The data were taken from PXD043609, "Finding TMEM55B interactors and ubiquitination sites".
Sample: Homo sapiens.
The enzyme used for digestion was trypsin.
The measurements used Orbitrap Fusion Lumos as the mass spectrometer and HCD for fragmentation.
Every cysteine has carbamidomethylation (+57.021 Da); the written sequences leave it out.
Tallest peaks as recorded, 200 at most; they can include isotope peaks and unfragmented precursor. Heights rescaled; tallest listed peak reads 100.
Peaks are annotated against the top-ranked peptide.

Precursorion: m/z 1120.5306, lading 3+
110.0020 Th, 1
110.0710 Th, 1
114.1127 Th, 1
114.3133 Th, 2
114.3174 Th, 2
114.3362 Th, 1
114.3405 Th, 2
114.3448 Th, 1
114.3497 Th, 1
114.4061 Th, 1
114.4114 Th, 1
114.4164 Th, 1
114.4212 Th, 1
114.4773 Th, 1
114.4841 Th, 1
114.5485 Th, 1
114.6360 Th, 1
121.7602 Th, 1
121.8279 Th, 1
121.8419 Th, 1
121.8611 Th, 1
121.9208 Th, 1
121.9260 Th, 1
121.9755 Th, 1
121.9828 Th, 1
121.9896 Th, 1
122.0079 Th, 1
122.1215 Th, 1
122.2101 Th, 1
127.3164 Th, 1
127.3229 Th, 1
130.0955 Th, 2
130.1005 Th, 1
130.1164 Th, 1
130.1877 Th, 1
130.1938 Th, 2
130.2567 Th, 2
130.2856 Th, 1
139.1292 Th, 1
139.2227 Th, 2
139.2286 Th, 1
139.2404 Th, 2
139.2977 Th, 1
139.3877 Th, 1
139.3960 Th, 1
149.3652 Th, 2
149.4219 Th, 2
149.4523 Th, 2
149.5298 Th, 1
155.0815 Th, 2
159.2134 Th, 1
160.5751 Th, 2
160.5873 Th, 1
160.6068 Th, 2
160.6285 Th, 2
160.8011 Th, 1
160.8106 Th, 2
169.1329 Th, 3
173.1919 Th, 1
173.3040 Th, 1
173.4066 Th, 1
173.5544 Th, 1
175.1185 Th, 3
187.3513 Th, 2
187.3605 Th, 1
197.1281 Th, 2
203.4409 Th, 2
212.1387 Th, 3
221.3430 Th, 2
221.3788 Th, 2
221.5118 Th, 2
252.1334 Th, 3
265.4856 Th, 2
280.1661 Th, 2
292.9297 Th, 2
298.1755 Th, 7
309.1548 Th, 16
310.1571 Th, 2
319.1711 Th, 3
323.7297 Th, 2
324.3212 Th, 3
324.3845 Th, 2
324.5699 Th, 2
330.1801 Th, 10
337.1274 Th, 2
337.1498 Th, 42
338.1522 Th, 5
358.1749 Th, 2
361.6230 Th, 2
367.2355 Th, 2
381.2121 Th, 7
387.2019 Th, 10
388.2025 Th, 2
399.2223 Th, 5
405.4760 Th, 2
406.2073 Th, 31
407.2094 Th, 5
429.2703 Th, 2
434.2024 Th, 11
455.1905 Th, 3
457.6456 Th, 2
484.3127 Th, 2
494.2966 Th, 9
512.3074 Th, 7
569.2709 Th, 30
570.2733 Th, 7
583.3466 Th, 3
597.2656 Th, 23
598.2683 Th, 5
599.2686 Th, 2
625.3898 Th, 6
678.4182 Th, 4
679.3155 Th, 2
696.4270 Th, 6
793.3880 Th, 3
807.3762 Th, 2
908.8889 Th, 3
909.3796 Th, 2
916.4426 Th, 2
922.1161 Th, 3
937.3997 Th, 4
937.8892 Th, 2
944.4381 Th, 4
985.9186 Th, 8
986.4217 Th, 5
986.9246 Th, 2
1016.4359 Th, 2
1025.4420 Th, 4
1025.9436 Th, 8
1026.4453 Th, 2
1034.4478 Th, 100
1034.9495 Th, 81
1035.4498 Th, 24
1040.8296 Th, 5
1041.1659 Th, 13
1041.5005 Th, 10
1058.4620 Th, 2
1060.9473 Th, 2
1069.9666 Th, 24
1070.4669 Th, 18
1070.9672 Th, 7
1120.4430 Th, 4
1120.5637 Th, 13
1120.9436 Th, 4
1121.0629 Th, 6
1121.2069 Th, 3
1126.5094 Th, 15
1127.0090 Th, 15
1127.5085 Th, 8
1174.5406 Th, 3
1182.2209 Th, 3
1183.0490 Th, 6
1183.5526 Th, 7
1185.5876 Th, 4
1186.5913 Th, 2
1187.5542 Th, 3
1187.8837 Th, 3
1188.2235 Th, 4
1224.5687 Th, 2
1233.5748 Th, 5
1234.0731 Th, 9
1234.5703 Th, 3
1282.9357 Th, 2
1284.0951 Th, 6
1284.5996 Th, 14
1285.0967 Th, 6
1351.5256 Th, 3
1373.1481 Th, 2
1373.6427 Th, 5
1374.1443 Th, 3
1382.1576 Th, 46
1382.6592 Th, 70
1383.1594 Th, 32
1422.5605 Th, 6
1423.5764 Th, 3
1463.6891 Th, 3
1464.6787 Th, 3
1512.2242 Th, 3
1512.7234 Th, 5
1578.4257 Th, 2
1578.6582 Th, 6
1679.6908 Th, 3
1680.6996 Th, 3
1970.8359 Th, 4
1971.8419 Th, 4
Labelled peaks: 175.12 -> y1, 319.17 -> y3, 406.21 -> y4, 679.32 -> y6, 807.38 -> y7, 944.44 -> y8, 1351.53 -> y11, 1422.56 -> y12, 1578.66 -> y14, 1679.69 -> y15, 908.89 -> y16(2+), 937.40 -> y17(2+), 1970.84 -> y18, 985.92 -> y18(2+), 1034.45 -> y19(2+), 1069.97 -> y20(2+), 1126.51 -> y21(2+), 1183.05 -> y22(2+), 1233.57 -> y23(2+), 1284.10 -> y24(2+), 1382.16 -> y26(2+), 1463.69 -> y27(2+), 1512.22 -> y28(2+), 1040.83 -> y29(3+), 337.15 -> b4, 434.20 -> b5, 597.27 -> b6, 793.39 -> b8, 1025.44 -> y19-H2O(2+), 1025.94 -> y19-NH3(2+), 1174.54 -> y22-NH3(2+), 1224.57 -> y23-H2O(2+), 1373.15 -> y26-H2O(2+), 1373.64 -> y26-NH3(2+), 155.08 -> a2, 309.15 -> a4, 569.27 -> a6, 169.13 -> internal-PV-CO, 197.13 -> internal-PV, 252.13 -> internal-GPP, 280.17 -> internal-PVT-H2O, 298.18 -> internal-PVT, 358.17 -> internal-PPY, 399.22 -> internal-PVTT, 429.27 -> internal-TTII, 512.31 -> internal-PVTTI, 625.39 -> internal-PVTTII, 110.07 -> immonium H, 310.16 -> a4 13C, 338.15 -> b4 13C, 407.21 -> y4 13C, 570.27 -> a6 13C, 598.27 -> b6 13C, 599.27 -> b6 13C2, 986.42 -> y18(2+) 13C, 986.92 -> y18(2+) 13C2, 1026.45 -> y19-NH3(2+) 13C, 1034.95 -> y19(2+) 13C, 1035.45 -> y19(2+) 13C2, 1041.17 -> y29(3+) 13C, 1041.50 -> y29(3+) 13C2, 1070.47 -> y20(2+) 13C, 1070.97 -> y20(2+) 13C2, 1127.01 -> y21(2+) 13C, 1127.51 -> y21(2+) 13C2, 1183.55 -> y22(2+) 13C, 1234.07 -> y23(2+) 13C, 1234.57 -> y23(2+) 13C2, 1284.60 -> y24(2+) 13C, 1285.10 -> y24(2+) 13C2, 1374.14 -> y26-NH3(2+) 13C, 1382.66 -> y26(2+) 13C, 1383.16 -> y26(2+) 13C2, 1512.72 -> y28(2+) 13C, 1680.70 -> y15 13C, 1971.84 -> y18 13C
Proposed sequence: [Gln->pyro-Glu]-QAGPPYPVTTIIAPPGHTGVACSCHQCLSGSR, probability 99%
PTMs: cyclisation to pyroglutamate on the N-terminus
Precursor mass error: +1.6 ppm
Explained intensity: 78%
Bonds covered: 23 of 31
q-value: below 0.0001
Species: Homo sapiens
Order taken from the database: Q1-G3, P7-V8, G19-V20, C22-C24, C27-L28, G30-S31